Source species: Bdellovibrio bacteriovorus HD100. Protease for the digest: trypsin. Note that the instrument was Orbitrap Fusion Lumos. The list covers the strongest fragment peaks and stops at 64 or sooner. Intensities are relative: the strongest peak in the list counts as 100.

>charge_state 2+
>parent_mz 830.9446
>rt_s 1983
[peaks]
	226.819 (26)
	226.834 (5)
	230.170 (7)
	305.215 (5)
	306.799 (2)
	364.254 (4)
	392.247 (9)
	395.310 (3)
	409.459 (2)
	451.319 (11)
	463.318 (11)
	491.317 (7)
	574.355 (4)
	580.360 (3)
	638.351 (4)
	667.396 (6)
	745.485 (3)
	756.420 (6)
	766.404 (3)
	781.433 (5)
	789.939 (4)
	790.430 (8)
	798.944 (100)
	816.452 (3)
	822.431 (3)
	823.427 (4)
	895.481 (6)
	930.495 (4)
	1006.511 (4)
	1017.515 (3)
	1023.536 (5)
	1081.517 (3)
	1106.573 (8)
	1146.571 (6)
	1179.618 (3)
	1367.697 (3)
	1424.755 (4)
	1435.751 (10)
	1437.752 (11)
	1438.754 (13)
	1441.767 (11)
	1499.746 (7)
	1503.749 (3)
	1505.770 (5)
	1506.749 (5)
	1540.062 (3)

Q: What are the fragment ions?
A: tag ion (305.215), a1 (364.254), b1 (392.247), y1 (451.319), a2 (463.318), b2 (491.317), y2 (580.360), b3 (638.351), y3 (667.396), b4 (766.404), y4 (781.433), p-CH4SO++ (798.944), b5-CH4SO (816.452), p-NH3++ (822.431), y5 (895.481), b6-CH4SO (930.495), y6-NH3 (1006.511), y6 (1023.536), b7 (1081.517), y7-CH4SO (1106.573), b8-CH4SO (1146.571)

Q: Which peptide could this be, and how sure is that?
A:
1. (+304.21)-SVM(+15.99)QNNSEK(+304.21), probability 0.99

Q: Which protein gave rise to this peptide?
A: NADH-quinone oxidoreductase subunit I (nuoI, Q6MIR9), residues 2 to 10.

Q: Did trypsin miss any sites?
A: Missed sites: 0.

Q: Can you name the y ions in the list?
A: y1, y2, y3, y4, y5 and y6.